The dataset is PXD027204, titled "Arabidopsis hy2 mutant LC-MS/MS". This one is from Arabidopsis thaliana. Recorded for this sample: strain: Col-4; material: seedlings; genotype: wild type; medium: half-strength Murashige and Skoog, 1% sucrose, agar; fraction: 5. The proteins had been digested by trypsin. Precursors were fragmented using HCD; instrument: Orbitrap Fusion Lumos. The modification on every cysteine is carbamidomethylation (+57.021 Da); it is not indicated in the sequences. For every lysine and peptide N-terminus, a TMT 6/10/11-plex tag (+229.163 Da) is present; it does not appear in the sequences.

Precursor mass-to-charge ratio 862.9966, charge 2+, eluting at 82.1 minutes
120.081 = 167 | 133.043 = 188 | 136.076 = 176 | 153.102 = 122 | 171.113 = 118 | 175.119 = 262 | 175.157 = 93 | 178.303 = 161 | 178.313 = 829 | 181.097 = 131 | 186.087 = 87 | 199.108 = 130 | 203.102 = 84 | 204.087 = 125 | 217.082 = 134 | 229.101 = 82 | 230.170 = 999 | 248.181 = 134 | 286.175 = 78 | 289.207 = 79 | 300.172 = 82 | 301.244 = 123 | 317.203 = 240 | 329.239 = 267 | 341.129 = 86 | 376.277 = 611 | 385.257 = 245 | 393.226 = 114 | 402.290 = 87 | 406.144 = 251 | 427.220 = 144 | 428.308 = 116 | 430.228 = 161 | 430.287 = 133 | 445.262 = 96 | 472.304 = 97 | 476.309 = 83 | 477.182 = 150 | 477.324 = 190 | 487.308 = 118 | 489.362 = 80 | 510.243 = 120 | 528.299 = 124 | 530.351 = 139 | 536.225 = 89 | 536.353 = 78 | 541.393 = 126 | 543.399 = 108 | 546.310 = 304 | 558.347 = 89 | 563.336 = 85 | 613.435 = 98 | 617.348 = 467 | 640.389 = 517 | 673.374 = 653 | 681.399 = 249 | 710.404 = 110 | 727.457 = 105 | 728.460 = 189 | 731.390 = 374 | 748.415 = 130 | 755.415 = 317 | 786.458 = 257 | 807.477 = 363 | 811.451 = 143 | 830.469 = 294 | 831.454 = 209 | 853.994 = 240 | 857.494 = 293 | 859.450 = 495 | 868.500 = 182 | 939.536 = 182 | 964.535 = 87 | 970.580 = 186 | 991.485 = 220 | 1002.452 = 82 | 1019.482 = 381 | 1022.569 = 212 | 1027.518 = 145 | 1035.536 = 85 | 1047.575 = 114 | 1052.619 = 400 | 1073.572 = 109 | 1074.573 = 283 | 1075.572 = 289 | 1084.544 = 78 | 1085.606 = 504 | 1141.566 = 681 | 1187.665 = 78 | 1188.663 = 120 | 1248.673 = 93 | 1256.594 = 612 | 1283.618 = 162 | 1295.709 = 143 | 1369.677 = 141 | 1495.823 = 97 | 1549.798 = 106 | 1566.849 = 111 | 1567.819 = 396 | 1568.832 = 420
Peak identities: 376.277 = y(1) | 477.324 = y(2) | 640.389 = y(3) | 755.415 = y(4) | 868.500 = y(5) | 939.536 = y(6) | 1052.619 = y(7) | 1295.709 = y(10) | 317.203 = b(1) | 430.287 = b(2) | 487.308 = b(3) | 558.347 = b(4) | 673.374 = b(5) | 786.458 = b(6) | 857.494 = b(7) | 970.580 = b(8) | 1085.606 = b(9) | 1248.673 = b(10) | 289.207 = a(1) | 402.290 = a(2) | 530.351 = a(4) | 853.994 = precursor-H2O 2+ | 136.076 = imm Y | 230.170 = intact tag
First choice: SLGADLAIDYTK, 99%
Modifications: only the fixed ones
Elemental formula: C72[13C]8H131N15[15N]2O24
Theoretical neutral mass: 1723.9762 Da
Precursor mass error: +1.4 ppm
Cleavages seen: 11 of 11
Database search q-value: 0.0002